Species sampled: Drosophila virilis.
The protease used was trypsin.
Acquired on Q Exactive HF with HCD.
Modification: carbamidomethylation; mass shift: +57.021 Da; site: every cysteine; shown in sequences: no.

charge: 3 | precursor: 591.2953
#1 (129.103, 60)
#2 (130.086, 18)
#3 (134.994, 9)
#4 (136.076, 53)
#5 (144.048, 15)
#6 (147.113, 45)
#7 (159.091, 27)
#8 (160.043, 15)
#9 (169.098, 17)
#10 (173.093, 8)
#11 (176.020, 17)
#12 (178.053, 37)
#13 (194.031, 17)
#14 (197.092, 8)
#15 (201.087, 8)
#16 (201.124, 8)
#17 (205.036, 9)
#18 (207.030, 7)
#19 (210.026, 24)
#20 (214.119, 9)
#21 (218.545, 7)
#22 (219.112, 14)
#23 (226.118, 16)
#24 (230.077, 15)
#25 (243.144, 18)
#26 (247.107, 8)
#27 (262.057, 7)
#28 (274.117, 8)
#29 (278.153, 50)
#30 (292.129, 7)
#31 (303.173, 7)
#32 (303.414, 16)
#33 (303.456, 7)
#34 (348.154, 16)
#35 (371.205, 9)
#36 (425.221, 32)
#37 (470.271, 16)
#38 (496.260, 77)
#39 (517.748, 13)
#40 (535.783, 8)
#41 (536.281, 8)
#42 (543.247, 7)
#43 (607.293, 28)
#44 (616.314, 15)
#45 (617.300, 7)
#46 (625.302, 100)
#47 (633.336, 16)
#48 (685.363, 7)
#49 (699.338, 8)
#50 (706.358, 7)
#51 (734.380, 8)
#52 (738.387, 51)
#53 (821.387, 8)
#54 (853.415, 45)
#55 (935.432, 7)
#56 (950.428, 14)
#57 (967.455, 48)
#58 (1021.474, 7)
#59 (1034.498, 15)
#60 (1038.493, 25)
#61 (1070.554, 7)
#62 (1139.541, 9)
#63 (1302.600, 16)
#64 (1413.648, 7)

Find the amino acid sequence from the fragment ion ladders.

The neutral mass of the precursor (m/z 591.2953, 3+) is 1770.864 Da.

y ions, from the C-terminus, starting at water plus a proton (19.018):
y1 147.113: +128.095 = K
y2 278.153: +131.040 = M
y3 425.221: +147.068 = F
y4 496.260: +71.039 = A
y5 625.302: +129.042 = E
y6 738.387: +113.085 = L/I
y7 853.415: +115.028 = D
y8 967.455: +114.040 = N
y9 1038.493: +71.038 = A
y10 1139.541: +101.048 = T
y11 1302.600: +163.059 = Y
From: last y ion; to: whole peptide (MH+); difference: 469.27 = a gap, left open

Start at 1.007 (a proton) and follow the b series from the N-terminus:
b2 214.119: +213.112 = tentatively G + R, or N + V, order unknown
b4 470.271: +256.152 = tentatively K + Q, order unknown
b5 633.336: +163.065 = Y
b6 734.380: +101.044 = T
b ion 1034.498: +300.118 = tentatively H + Y, or N + W, order unknown

Putting the steps together: (213.112 Da)(256.152 Da)YTANDLEAFMK. This is not a full sequence. Each L may be isoleucine.

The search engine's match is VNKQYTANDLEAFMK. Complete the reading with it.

VN accounts for the 213.112 gap (calc. 213.111).
KQ accounts for the 256.152 gap (calc. 256.154).
Total: 1770.861 Da calculated, 1770.864 Da from the precursor.

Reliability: 99%
Fragment matches: y5 at 625.30, y4 at 496.26, y1-H2O at 129.10, Y immonium at 136.08, y6 at 738.39, y2 at 278.15, y8 at 967.46, y7 at 853.42, y1 at 147.11, y3 at 425.22, y5-H2O at 607.29, y9 at 1038.49, int. NK at 243.14, y1-NH3 at 130.09, int. EAF at 348.15, b4 at 470.27, b5 at 633.34, y11 at 1302.60, int. ND at 230.08, b5-NH3 at 616.31, b9 at 1034.50, y8-NH3 at 950.43, int. AF at 219.11, b9++ at 517.75, y10 at 1139.54, int. NKQ at 371.21, b2 at 214.12, int. TA at 173.09, int. EA at 201.09, b2-NH3 at 197.09, b6 at 734.38, y9-NH3 at 1021.47, y12-NH3 at 1413.65, int. QY at 292.13